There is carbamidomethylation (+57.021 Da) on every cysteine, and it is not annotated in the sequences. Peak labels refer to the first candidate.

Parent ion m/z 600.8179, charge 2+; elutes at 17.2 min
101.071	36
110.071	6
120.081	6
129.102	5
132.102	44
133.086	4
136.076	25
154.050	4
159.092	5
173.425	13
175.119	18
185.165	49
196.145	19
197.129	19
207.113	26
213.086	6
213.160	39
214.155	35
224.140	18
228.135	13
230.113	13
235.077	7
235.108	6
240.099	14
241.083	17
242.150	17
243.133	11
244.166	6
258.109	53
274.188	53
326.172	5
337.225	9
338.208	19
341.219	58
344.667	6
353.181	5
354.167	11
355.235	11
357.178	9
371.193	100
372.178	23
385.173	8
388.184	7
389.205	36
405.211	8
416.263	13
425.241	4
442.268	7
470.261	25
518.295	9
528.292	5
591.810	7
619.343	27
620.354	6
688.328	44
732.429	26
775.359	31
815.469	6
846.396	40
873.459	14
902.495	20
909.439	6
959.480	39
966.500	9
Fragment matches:
| m/z | ion |
|---|---|
| 175.12 | y1 +R |
| 274.19 | y2 +V |
| 688.33 | y6 |
| 344.67 | y6²⁺ |
| 775.36 | y7 +S |
| 388.18 | y7²⁺ |
| 846.40 | y8 +A |
| 959.48 | y9 +L |
| 242.15 | b2 +QL |
| 355.24 | b3 +L |
| 224.14 | b2-H2O |
| 337.23 | b3-H2O |
| 338.21 | b3-NH3 |
| 909.44 | b9-H2O |
| 101.07 | a1 |
| 214.16 | a2 |
| 591.81 | prec-H2O²⁺ |
Interpretation: QLLASPSDDVR (99%)
Formula: C50H85N15O19
Error: +5.5 ppm
Intensity explained: 32%
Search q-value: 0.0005
Source protein: Importin subunit alpha-1 (IMPA1, Q96321)
Specificity: one end was not made by the enzyme
Order not fixed by the main ion series: Q1-L2, P6-D9

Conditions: The sample was sourced from Arabidopsis thaliana. Experimental condition: strain: T87 cell line; material: cultured cells; genotype: stably expressing 3xFLAG-10xHis-NRPE1 and GFP; extract: anti-FLAG affinity purified Pol V complex; medium: JPL3 medium. Protein cleavage by trypsin. Instrument = Q Exactive; fragmentation = HCD.